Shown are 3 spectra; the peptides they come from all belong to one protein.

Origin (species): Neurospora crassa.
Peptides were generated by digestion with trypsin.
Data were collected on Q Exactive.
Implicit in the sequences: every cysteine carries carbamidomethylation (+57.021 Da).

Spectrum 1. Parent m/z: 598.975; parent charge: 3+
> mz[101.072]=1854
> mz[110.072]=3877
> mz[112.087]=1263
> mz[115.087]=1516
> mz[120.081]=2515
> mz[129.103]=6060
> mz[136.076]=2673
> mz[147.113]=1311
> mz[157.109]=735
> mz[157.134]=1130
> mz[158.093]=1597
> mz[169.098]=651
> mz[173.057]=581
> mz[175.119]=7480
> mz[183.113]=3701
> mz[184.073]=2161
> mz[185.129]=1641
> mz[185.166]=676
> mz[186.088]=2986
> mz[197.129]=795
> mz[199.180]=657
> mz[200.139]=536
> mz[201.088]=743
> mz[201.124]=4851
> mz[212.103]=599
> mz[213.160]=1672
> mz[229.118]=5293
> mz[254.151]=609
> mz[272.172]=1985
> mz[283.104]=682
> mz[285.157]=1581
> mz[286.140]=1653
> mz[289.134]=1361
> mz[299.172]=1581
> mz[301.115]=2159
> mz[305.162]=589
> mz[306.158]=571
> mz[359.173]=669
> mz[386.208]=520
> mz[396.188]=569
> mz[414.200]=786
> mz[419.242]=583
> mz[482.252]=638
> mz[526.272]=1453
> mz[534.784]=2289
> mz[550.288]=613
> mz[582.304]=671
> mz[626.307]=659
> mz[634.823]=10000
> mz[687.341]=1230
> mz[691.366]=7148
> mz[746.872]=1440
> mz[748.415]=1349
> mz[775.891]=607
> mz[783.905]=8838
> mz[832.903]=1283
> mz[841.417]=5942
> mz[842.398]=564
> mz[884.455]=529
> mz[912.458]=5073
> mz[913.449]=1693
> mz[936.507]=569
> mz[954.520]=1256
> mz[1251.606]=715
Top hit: LDGQIAERPQHMIMR
Certainty: almost certain
Interpreted peaks: y10(2+) (634.823), y13(2+) (783.905), y1 (175.119), y11(2+) (691.366), y14(2+) (841.417), b2 (229.118), y7 (912.458), a2 (201.124), imm. H (110.072), internal-GQ (186.088), y8(2+) (534.784), internal-DGQ (301.115), imm. Q (101.072), b3 (286.140), internal-IA (185.129), y1-17 (158.093), internal-GQI (299.172), y8-17(2+) (526.272), y12-17(2+) (746.872), y2-17 (289.134), y14-17(2+) (832.903), imm. R-17 (112.087), y5 (687.341), internal-IA-28 (157.134), b4 (414.200), internal-AE (201.088), y1-18 (157.109), y10-17 (1251.606), y10-17(2+) (626.307), b9-17(2+) (482.252), y4 (550.288), y3 (419.242), internal-DG (173.057), y2 (306.158), b4-18 (396.188)

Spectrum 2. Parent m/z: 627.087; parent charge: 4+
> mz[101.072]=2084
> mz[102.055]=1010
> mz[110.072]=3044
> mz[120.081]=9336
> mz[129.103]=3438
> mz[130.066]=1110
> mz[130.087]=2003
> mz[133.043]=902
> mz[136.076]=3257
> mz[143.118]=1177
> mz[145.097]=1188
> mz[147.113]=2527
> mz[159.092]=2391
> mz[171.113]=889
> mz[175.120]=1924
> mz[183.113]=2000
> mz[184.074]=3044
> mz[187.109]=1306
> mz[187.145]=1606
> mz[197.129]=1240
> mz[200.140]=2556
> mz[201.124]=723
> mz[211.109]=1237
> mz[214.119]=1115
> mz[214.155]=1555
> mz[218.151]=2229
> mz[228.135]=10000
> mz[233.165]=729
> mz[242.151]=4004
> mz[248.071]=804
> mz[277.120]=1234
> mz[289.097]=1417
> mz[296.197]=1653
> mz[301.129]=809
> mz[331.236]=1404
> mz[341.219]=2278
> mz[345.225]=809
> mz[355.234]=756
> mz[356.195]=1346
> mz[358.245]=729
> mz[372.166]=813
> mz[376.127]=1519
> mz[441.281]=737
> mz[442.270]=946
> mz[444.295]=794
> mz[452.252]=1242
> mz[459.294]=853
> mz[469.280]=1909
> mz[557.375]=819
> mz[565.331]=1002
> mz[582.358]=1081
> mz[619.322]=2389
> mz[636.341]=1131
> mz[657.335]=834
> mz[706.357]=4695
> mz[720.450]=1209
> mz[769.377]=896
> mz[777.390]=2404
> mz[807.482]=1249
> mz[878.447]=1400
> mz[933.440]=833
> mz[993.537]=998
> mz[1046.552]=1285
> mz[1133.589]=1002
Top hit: LNIQIFETIYHAALTASCQLAK
Certainty: almost certain
Interpreted peaks: b2 (228.135), imm. F (120.081), y6 (706.357), internal-IQ (242.151), y1-18 (129.103), imm. Y (136.076), imm. H (110.072), a2 (200.140), y1 (147.113), y7 (777.390), y5 (619.322), b3 (341.219), y2 (218.151), imm. Q (101.072), y1-17 (130.087), b4 (469.280), internal-IQ-28 (214.155), internal-SCQ (376.127), internal-CQ (289.097), y3 (331.236), y8 (878.447), internal-NIQ (356.195), b4-17 (452.252), b2-17 (211.109), internal-FE (277.120), b5 (582.358), imm. E (102.055), b5-17 (565.331), y11 (1133.589), y4-17 (442.270), imm. C(cam) (133.043), y4 (459.294), internal-YHA (372.166), internal-YH (301.129), internal-SC (248.071), internal-IQI (355.234), y4-18 (441.281), y2-17 (201.124)

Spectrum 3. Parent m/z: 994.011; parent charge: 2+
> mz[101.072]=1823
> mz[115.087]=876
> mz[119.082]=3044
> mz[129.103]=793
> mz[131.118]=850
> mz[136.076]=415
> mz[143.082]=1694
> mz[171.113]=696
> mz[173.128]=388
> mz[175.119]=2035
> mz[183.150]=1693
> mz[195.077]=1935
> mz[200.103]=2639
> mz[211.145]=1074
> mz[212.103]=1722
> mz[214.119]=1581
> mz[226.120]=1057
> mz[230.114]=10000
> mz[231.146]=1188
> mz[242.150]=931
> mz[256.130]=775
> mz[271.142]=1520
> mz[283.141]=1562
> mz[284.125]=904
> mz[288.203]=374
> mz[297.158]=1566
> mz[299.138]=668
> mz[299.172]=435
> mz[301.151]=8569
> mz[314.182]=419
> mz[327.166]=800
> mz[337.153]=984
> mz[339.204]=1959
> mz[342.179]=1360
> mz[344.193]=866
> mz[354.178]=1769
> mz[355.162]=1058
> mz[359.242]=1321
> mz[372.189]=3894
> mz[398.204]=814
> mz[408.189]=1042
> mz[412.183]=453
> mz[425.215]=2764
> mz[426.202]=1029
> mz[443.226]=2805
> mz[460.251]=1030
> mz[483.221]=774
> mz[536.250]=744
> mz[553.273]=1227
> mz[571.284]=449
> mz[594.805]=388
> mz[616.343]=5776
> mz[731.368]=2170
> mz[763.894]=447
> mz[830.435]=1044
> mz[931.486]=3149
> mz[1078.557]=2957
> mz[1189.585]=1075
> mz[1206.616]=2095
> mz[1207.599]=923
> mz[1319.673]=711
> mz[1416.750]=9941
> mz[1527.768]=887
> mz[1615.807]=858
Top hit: TQAAAQPIQFTVDQEALR
Certainty: almost certain
Interpreted peaks: b2 (230.114), y12 (1416.750), b3 (301.151), y5 (616.343), b4 (372.189), y8 (931.486), y9 (1078.557), b5 (443.226), b5-18 (425.215), internal-QA (200.103), y6 (731.368), y10 (1206.616), y1 (175.119), internal-QPI (339.204), imm. Q (101.072), b4-18 (354.178), b2-18 (212.103), internal-AA (143.082), internal-PI-28 (183.150), internal-AAA (214.119), internal-AQP (297.158), b3-18 (283.141), internal-QAA (271.142), internal-QAAA (342.179), y3 (359.242), b6-18 (553.273), y10-17 (1189.585), internal-PI (211.145), b4-17 (355.162), internal-QP (226.120), y7 (830.435), b5-17 (426.202), internal-IQ (242.150), b3-17 (284.125), y13-17 (1527.768), internal-AA-28 (115.087), a4 (344.193), b6 (571.284), y10-18(2+) (594.805), y2 (288.203)

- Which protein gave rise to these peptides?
  Ribonucleoside-diphosphate reductase large chain (rnr-1, Q9UW15).

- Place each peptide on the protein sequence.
  LDGQIAERPQHMIMR (159-173), LNIQIFETIYHAALTASCQLAK (528-549), TQAAAQPIQFTVDQEALR (742-759).

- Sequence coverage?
  Covered residues: 55/929 (6%).